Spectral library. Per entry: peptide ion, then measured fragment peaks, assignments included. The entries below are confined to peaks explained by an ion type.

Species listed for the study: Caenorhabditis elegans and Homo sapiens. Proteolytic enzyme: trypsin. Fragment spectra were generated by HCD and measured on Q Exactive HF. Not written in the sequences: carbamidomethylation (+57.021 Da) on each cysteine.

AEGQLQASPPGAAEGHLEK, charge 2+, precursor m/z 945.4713
186.086|16 = internal GQ
201.086|26 = b2
242.150|13 = internal QL
258.110|14 = b3
386.165|13 = b4
499.259|15 = b5
583.314|14 = y5
911.466|13 = y9
1087.539|19 = y11-H2O
1105.570|100 = y11
1192.574|40 = y12
1263.619|24 = y13
Reliability: almost certain